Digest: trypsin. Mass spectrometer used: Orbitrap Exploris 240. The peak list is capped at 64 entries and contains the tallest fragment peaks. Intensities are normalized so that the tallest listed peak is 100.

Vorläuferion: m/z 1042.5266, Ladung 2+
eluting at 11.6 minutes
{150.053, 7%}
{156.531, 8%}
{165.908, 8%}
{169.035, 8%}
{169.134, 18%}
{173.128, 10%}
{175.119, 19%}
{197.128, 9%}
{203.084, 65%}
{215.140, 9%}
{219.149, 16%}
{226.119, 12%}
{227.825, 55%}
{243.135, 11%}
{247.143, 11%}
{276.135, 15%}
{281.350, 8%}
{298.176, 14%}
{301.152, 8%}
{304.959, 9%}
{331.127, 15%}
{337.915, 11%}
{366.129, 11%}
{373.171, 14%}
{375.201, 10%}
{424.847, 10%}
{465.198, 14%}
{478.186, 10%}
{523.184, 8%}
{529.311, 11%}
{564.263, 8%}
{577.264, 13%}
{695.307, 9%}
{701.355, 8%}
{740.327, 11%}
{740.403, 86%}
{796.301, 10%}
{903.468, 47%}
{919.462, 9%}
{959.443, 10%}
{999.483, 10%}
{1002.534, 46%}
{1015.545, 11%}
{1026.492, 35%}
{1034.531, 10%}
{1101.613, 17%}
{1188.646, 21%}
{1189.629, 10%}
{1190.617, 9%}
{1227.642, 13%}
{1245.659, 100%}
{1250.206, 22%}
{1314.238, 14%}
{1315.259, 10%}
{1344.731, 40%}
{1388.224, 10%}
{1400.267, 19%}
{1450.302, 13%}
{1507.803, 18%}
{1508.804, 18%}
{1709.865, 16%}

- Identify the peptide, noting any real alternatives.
  * VFQSDYVGSVVYPGGGSLPR, probability 0.99

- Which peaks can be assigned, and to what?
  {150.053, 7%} [n/a]
{156.531, 8%} [n/a]
{165.908, 8%} [n/a]
{169.035, 8%} [n/a]
{169.134, 18%} [n/a]
{173.128, 10%} [n/a]
{175.119, 19%} [y1]
{197.128, 9%} [n/a]
{203.084, 65%} [n/a]
{215.140, 9%} [n/a]
{219.149, 16%} [a2]
{226.119, 12%} [n/a]
{227.825, 55%} [n/a]
{243.135, 11%} [n/a]
{247.143, 11%} [b2]
{276.135, 15%} [int(FQ)]
{281.350, 8%} [n/a]
{298.176, 14%} [int(SLP)]
{301.152, 8%} [n/a]
{304.959, 9%} [n/a]
{331.127, 15%} [int(QSD)]
{337.915, 11%} [n/a]
{366.129, 11%} [int(SDY)]
{373.171, 14%} [n/a]
{375.201, 10%} [b3]
{424.847, 10%} [n/a]
{465.198, 14%} [int(SDYV)]
{478.186, 10%} [n/a]
{523.184, 8%} [n/a]
{529.311, 11%} [y5]
{564.263, 8%} [n/a]
{577.264, 13%} [b5]
{695.307, 9%} [n/a]
{701.355, 8%} [n/a]
{740.327, 11%} [b6]
{740.403, 86%} [y8]
{796.301, 10%} [n/a]
{903.468, 47%} [y9]
{919.462, 9%} [y18(2+)]
{959.443, 10%} [n/a]
{999.483, 10%} [n/a]
{1002.534, 46%} [y10]
{1015.545, 11%} [n/a]
{1026.492, 35%} [n/a]
{1034.531, 10%} [n/a]
{1101.613, 17%} [y11]
{1188.646, 21%} [y12]
{1189.629, 10%} [n/a]
{1190.617, 9%} [n/a]
{1227.642, 13%} [y13-H2O]
{1245.659, 100%} [y13]
{1250.206, 22%} [n/a]
{1314.238, 14%} [n/a]
{1315.259, 10%} [n/a]
{1344.731, 40%} [y14]
{1388.224, 10%} [n/a]
{1400.267, 19%} [n/a]
{1450.302, 13%} [n/a]
{1507.803, 18%} [y15]
{1508.804, 18%} [y15 M+1]
{1709.865, 16%} [y17]